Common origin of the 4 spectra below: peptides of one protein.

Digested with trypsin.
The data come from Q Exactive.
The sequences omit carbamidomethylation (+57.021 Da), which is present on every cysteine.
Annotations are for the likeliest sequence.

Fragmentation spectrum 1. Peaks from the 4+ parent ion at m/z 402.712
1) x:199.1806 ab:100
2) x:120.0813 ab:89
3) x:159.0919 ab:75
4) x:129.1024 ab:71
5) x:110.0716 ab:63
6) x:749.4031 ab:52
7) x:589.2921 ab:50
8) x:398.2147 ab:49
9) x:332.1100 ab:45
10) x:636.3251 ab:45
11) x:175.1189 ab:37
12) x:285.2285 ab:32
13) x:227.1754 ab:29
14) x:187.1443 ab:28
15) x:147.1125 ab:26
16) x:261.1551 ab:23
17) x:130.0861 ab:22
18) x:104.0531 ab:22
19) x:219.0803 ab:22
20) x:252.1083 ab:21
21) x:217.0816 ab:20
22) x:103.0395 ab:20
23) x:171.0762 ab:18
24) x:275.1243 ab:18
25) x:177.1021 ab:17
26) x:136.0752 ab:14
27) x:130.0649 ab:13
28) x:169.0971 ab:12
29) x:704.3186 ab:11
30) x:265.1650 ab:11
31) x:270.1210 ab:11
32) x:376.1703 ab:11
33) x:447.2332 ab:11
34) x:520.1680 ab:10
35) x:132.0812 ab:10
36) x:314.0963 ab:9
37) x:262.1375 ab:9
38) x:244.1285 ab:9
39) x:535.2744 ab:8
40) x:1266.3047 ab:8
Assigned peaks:
147.11 y1+
261.16 y2+
398.21 y3+
535.27 y4+
636.33 y5+
749.40 y6+
217.08 b2+
332.11 b3+
520.17 b5+
129.10 y1-H2O+
130.09 y1-NH3+
244.13 y2-NH3+
314.10 b3-H2O+
376.17 int(THH)
104.05 imm M
110.07 imm H
Candidate sequences:
  TDDMGILIITHHNK [0.99]

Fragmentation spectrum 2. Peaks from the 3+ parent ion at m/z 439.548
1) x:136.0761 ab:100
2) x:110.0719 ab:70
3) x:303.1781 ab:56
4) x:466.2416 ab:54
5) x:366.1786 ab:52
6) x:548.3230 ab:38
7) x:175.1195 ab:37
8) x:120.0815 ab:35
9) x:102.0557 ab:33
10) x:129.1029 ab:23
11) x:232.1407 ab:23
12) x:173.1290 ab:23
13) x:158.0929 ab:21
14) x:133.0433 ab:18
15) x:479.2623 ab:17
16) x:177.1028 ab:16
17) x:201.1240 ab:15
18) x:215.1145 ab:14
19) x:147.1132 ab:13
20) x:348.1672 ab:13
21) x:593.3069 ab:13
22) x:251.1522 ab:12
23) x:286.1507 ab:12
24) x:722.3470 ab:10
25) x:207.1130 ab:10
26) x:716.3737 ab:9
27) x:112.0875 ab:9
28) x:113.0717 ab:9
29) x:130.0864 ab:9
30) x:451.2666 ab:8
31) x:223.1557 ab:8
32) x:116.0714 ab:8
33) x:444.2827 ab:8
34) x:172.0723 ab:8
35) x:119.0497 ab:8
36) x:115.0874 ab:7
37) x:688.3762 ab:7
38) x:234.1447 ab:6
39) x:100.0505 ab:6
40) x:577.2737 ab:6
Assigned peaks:
175.12 y1+
232.14 y2+
303.18 y3+
466.24 y4+
366.18 b3+
479.26 b4+
593.31 b5+
722.35 b6+
158.09 y1-NH3+
215.11 y2-NH3+
286.15 y3-NH3+
577.27 y5-H2O+
348.17 b3-H2O+
201.12 a2+
451.27 a4+
223.16 int(LH-CO)
251.15 int(LH)
102.06 imm E
110.07 imm H
112.09 imm R-NH3
136.08 imm Y
Candidate sequences:
  DLHINEEYAGR [0.99]

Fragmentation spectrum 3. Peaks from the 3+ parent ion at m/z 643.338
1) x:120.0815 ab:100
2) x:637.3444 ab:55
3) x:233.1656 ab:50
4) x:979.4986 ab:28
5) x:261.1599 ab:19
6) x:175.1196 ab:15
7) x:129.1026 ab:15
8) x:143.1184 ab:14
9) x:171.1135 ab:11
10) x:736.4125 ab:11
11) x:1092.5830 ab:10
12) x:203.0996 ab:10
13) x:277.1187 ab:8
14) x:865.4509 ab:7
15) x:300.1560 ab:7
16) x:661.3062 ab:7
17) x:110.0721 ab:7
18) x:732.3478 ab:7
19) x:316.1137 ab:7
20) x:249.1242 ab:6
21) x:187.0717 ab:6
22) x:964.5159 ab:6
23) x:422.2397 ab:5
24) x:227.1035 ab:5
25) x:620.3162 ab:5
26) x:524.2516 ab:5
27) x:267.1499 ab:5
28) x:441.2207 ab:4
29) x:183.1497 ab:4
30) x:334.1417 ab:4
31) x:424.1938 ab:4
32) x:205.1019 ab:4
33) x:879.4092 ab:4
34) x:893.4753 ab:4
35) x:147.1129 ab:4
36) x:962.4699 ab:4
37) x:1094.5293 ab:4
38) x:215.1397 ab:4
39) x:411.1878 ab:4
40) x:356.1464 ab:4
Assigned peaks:
175.12 y1+
441.22 y3+
637.34 y5+
736.41 y6+
865.45 y7+
979.50 y8+
1092.58 y9+
261.16 b2+
424.19 y3-NH3+
620.32 y5-NH3+
962.47 y8-NH3+
233.17 a2+
187.07 int(EG)
249.12 int(FE-CO)
277.12 int(FE)
300.16 int(GEL)
316.11 int(EGE)
334.14 int(FEG)
110.07 imm H
120.08 imm F
Candidate sequences:
  IFFEGELINEVPVHER [0.99]

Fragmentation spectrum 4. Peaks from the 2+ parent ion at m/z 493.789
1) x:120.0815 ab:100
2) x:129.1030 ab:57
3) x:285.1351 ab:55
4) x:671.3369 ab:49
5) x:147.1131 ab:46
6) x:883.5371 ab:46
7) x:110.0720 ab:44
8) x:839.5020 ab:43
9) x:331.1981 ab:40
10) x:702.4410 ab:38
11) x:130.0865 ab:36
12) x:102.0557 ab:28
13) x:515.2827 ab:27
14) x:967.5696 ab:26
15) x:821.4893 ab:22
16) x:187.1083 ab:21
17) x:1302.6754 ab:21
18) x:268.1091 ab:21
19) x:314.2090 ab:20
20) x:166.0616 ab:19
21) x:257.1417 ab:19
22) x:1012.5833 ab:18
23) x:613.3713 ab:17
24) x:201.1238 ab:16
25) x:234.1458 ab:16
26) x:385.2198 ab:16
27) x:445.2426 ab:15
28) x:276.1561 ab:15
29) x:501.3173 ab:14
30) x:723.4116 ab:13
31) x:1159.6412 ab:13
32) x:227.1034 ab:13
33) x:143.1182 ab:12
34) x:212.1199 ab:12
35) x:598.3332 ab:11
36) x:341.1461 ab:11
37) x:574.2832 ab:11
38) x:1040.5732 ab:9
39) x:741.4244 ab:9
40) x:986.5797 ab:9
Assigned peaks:
147.11 y1+
276.16 y2+
702.44 y6+
839.50 y7+
285.14 b2+
598.33 b5+
129.10 y1-H2O+
130.09 y1-NH3+
821.49 y7-H2O+
257.14 a2+
201.12 int(SL)
314.21 int(SLL)
102.06 imm E
110.07 imm H
120.08 imm F
Candidate sequences:
  FHSLLLEK [0.99]
Looks chimeric with: IRDVKEGIEFDPENPSK [z=4] - y2+ 234.15, y3+ 331.20, b3+ 385.22, y4+ 445.24, y5+ 574.28, y6+ 671.34, b6+ 741.42, b9+ 1040.57, b11+ 1302.68

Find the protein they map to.
Component of SufBCD complex, ATP-binding component of ABC superfamily (sufC, A0A0B7GTI4, Treponema phagedenis).

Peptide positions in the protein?
IFFEGELINEVPVHER (63-78), FHSLLLEK (119-126), DLHINEEYAGR (129-139), TDDMGILIITHHNK (192-205).

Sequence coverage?
49 of its 247 residues (20%).